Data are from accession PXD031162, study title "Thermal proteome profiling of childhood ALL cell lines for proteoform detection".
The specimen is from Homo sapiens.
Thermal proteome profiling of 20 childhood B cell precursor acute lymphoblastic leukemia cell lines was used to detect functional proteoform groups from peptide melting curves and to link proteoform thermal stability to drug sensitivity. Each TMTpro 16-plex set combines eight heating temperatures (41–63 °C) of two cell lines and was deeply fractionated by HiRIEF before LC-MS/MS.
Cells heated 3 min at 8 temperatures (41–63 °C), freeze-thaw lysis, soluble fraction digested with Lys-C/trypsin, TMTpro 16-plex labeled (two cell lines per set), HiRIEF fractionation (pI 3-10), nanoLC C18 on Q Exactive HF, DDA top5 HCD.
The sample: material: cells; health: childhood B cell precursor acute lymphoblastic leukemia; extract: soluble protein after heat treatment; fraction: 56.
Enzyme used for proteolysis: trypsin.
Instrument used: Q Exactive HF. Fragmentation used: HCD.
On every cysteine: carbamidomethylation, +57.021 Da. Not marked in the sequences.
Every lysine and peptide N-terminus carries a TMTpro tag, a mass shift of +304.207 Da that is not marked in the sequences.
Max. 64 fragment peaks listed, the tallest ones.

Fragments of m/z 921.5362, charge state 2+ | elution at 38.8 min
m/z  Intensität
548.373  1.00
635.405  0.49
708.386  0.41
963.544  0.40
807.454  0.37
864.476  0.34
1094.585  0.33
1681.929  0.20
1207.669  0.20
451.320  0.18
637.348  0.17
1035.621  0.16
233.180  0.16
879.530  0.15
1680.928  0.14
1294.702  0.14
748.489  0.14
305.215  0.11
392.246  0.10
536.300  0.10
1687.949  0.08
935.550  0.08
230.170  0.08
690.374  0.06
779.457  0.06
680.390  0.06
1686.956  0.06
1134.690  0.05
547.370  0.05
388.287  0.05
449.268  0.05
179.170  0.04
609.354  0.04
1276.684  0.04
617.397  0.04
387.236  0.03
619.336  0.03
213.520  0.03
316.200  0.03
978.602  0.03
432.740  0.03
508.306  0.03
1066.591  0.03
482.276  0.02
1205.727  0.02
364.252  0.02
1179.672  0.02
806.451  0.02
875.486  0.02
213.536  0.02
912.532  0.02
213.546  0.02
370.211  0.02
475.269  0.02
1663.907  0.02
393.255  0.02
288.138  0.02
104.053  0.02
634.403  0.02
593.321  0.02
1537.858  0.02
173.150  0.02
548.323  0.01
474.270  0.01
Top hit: SGSTAVGVMISPK
Chance of being right: 99%
Competing matches: nothing close
Elemental formula: C68[13C]14H142N16[15N]4O24S
Error: +0.0 ppm
Share of listed intensity explained: 81%
Species: Homo sapiens
Fragment matches:
548.373  y2
635.405  y3
708.386  b5
963.544  b8
807.454  b6
864.476  b7
1094.585  b9
1207.669  b10
451.320  y1
637.348  b4
1035.621  y7
879.530  y5
1294.702  b11
748.489  y4
305.215  cleaved tag
392.246  b1
536.300  b3
935.550  a8
690.374  b5-H2O
779.457  a6
680.390  a5
1134.690  y8
449.268  b2
609.354  a4
1276.684  b11-H2O
617.397  y3-H2O
619.336  b4-H2O
978.602  y6
508.306  a3
1066.591  a9
1205.727  y9
364.252  a1
1179.672  a10
912.532  prec-H2O++
288.138  int GVM
104.053  imm M